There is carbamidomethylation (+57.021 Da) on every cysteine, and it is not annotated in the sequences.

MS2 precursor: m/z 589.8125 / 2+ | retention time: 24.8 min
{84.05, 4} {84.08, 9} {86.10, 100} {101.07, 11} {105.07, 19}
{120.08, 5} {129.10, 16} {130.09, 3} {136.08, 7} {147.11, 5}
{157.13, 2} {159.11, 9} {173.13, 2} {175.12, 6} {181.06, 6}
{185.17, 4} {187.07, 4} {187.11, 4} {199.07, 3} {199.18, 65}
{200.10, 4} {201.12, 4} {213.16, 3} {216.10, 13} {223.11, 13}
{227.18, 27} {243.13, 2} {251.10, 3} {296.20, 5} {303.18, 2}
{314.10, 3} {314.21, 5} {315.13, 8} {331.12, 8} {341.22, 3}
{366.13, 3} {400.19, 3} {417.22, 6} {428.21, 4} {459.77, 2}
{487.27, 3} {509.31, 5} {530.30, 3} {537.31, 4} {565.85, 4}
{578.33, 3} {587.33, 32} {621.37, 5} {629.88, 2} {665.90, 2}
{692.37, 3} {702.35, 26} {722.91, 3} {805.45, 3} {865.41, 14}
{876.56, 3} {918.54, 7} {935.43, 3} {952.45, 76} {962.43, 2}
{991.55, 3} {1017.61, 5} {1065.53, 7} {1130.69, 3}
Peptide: LLSYDGLNQR (0.99)
Modifications: none; Molecular formula: C51H83N15O17; Calculated mass: 1177.6091 Da; Explained intensity: 68%; Backbone bonds with an ion: 9 of 9; Source protein: Mammalian ependymin-related protein 1 (EPDR1, Q9UM22); Residues: 66-75; Organism: Homo sapiens; Precursor neutral mass: 1177.610 Da; Stretches of unproven order: none
Fragment annotation:
84.05  imm. Q-NH3
86.10  imm. L/I
101.07  imm. Q
136.08  imm. Y
173.13  int(LS-CO)
175.12  y1
199.18  a2
201.12  int(LS)
223.11  int(SY-CO)
227.18  b2
251.10  int(SY)
296.20  b3-H2O
303.18  y2
314.21  b3
366.13  int(SYD)
400.19  y3-NH3
417.22  y3
530.30  y4
587.33  y5
702.35  y6
865.41  y7
935.43  y8-NH3
952.45  y8
1065.53  y9

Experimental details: The sample material stems from Homo sapiens. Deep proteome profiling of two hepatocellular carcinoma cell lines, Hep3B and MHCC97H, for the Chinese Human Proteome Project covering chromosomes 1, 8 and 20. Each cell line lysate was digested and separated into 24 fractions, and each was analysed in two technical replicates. Sample conditions: run type: fraction series; strain: MHCC97H; material: cells; health: hepatocellular carcinoma; method: Q Exactive, data-dependent LC-MS/MS; fraction: fraction 8. Method used for fragmentation: HCD.